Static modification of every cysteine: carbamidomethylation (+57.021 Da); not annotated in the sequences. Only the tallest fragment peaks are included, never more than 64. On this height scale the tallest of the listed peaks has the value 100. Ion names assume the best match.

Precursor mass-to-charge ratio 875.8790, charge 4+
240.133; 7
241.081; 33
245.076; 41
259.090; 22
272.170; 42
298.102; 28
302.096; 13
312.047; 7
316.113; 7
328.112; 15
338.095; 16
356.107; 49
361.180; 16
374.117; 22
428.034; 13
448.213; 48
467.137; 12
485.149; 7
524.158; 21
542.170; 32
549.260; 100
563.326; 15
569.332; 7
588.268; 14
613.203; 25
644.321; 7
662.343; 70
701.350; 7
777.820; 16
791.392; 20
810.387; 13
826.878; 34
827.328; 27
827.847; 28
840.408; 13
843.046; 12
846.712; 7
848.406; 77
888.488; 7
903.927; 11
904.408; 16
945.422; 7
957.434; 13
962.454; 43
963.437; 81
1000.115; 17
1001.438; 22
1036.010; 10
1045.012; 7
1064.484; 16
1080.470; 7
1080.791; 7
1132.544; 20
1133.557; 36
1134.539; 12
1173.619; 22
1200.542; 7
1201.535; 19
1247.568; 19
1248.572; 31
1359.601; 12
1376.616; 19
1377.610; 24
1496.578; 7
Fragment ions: y3 +ADR 361.180, y4 +S 448.213, y5 +T 549.260, y6 +L 662.343, y7 +E 791.392, y8 +G 848.406, y9 +N 962.454, y11 +GI 1132.544, y12 +N[Deamidated] 1247.568, y13 +E 1376.616, y17 2+ 903.927, y20 2+ +GTY 1064.484, y23 2+ +GSQ 1200.542, y27 3+ 957.434, y29 3+ +GA 1000.115, b2 +ED 245.076, b3 +E 374.117, y9-NH3 945.422, y13-NH3 1359.601, b3-H2O 356.107, b4-H2O 485.149, b5-H2O 542.170, b6-H2O 613.203, internal-EE-H2O 241.081, internal-EE 259.090, internal-EEG-H2O 298.102, internal-EN[Deamidated]G 302.096, internal-EEG 316.113, y13 iso1 1377.610
Match: EDEEGAFGEHGSQGTYSNTKEN[Deamidated]GINGELTSADR
Confidence in the match: probable
Other candidates: EDEEGAFGEHGSQGTYSNTKENGIN[Deamidated]GELTSADR - outside chance
Modified residues: deamidation on N22
Calculated monoisotopic mass: 3499.4884 Da
Precursor error: -0.4 ppm
Cleavages seen: 17 of 32
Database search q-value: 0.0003

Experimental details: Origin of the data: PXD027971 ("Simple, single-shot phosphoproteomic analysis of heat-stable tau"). The study covers Macaca mulatta and Rattus norvegicus. Proteolytic enzyme: trypsin. Recorded on Q Exactive.